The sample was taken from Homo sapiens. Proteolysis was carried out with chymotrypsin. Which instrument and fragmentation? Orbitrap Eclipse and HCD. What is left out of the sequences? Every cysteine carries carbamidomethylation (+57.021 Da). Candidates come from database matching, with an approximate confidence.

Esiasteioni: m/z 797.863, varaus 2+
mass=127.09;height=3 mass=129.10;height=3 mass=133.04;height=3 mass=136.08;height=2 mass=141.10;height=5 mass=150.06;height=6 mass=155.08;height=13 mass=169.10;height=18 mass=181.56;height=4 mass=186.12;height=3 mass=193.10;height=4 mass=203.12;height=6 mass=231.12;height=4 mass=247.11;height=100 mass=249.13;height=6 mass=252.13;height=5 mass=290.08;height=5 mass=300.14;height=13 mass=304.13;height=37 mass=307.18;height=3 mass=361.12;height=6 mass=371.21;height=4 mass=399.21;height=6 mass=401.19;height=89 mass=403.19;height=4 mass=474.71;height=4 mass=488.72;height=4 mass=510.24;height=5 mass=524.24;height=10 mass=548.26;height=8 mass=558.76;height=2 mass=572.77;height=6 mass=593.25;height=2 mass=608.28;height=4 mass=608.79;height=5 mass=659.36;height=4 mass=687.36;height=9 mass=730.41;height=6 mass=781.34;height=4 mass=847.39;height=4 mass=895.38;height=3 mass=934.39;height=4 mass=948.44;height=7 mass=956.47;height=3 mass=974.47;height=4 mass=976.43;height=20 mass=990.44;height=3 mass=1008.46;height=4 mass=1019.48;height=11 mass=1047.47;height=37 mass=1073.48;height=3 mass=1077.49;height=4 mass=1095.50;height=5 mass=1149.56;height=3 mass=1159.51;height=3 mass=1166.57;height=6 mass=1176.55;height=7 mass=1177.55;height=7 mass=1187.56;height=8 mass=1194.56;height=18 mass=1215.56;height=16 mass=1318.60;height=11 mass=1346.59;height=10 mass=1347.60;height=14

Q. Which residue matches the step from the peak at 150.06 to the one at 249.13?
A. For a gap of 99.07, the match is valine (V), with residue mass 99.07.

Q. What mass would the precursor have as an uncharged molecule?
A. 1593.711 Da [(m/z − 1.00728) × 2].

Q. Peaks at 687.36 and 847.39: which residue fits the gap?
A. For a gap of 160.03, the match is cysteine (C) with carbamidomethylation, with residue mass 160.03.

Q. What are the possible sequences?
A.
  ISRCAVCEAPAMVM, 99%

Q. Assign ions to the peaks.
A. 133.04 imm C(cam) | 150.06 y_1 | 231.12 y_2-18 | 249.13 y_2 | 300.14 internal PAM | 361.12 internal CEA | 399.21 internal PAMV | 488.72 b_8(2+) | 524.24 b_9(2+) | 548.26 y_5 | 572.77 b_10(2+) | 608.28 b_11(2+) | 608.79 b_11(2+)+i | 659.36 a_6 | 687.36 b_6 | 847.39 b_7 | 948.44 a_8 | 976.43 b_8 | 1019.48 a_9 | 1047.47 b_9 | 1187.56 a_11 | 1215.56 b_11 | 1318.60 a_12 | 1346.59 b_12 | 1347.60 b_12+i